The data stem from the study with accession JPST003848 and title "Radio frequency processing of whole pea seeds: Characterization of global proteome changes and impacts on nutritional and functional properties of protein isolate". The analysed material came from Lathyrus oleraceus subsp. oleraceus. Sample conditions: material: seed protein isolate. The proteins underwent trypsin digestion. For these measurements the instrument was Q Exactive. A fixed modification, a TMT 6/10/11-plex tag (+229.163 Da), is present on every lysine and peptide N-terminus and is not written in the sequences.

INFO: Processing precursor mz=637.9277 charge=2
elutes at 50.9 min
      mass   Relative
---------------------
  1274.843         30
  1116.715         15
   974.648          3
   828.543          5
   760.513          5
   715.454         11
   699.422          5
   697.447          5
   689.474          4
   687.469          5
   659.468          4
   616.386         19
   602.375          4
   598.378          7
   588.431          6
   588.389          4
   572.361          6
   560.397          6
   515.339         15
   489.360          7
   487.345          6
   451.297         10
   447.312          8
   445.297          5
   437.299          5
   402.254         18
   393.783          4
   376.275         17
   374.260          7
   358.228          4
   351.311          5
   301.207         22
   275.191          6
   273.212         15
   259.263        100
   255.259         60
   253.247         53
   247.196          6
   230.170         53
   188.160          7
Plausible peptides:
1. ATLTVLAK, 60%
2. ATLVTLAK, 15%
3. something unlisted, 25%
The order of two neighbouring residues is in doubt.
Interpreted peaks under the best match: 230.17 whole tag; 1274.84 p; 301.21 b1; 616.39 b4; 402.25 b2; 376.28 y1; 515.34 b3; 273.21 a1; 715.45 b5; 447.31 y2; 598.38 b4-18; 374.26 a2; 487.35 a3; 560.40 y3; 828.54 b6; 760.51 y5; 437.30 y6(2+); 697.45 b5-18; 659.47 y4; 588.39 a4; 974.65 y7